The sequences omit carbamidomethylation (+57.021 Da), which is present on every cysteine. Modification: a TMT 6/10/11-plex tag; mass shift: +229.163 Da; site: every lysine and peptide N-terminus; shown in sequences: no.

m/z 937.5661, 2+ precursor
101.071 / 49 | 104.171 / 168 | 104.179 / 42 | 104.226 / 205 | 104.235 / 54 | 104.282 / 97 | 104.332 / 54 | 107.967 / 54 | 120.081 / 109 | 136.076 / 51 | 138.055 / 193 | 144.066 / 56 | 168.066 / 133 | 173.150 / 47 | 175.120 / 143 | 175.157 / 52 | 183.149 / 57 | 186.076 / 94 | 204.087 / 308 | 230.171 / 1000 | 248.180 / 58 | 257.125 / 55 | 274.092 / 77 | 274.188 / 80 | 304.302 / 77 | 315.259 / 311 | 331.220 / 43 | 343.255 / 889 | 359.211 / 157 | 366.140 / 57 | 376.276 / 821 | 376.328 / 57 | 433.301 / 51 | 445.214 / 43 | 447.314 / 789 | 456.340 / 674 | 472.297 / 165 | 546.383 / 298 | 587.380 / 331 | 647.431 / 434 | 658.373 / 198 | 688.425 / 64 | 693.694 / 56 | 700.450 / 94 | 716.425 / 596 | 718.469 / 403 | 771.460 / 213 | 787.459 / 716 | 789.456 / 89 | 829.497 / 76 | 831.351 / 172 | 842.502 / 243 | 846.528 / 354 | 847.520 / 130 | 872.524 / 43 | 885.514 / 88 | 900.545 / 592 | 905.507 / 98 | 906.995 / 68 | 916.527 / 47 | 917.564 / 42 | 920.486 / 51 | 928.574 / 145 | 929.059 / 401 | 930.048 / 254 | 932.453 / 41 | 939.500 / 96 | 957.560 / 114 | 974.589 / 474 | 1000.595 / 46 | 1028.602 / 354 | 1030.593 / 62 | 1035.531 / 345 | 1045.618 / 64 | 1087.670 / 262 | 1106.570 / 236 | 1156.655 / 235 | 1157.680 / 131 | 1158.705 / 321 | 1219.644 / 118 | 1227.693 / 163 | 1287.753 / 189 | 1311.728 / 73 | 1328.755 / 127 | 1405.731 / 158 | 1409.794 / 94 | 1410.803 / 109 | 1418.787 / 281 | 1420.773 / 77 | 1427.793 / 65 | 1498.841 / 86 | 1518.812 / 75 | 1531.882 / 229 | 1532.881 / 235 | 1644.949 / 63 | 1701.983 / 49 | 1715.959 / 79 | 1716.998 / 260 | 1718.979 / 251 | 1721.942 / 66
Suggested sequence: IIMEAIQQATVAK (near certain)
Elemental formula: C78[13C]8H150N18[15N]2O23S
Theoretical neutral mass: 1873.1113 Da
Precursor error: +3.4 ppm
Matched intensity: 64%
Backbone bonds with an ion: 12 of 12
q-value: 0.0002
Source protein: Polyribonucleotide nucleotidyltransferase 1, mitochondrial (Pnpt1, G3V6G7)
Organism: Rattus norvegicus
Measured neutral mass: 1873.118 Da
Ion assignments: 230.171 (tag ion); 343.255 (b1); 376.276 (y1); 447.314 (y2); 787.459 (b5); 456.340 (b2); 716.425 (b4); 900.545 (b6); 974.589 (y7); 647.431 (y4); 718.469 (y5); 929.059 (precursor-NH3²⁺); 1028.602 (b7); 846.528 (y6); 587.380 (b3); 1158.705 (y9); 315.259 (a1); 546.383 (y3); 1418.787 (y11); 1087.670 (y8); 1532.881 (y12+i); 1156.655 (b8); 1531.882 (y12); 1287.753 (y10); 1227.693 (b9); 1328.755 (b10); 957.560 (y7-NH3); 1410.803 (b11-NH3); 1409.794 (b11-H2O); 700.450 (y5-H2O); 1498.841 (b12); 829.497 (y6-NH3); 1311.728 (b10-NH3); 688.425 (a4); 257.125 (QQ internal); 101.071 (Imm-Q); 445.214 (IMEA internal)

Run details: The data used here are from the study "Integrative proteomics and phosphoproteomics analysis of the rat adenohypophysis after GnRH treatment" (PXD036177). Taxon: Rattus norvegicus. The sample: material: adenohypophysis; multiplexed conditions: negative control and GnRH (gonadorelin) treated. The sample was digested using trypsin. Instrument: Q Exactive HF, HCD.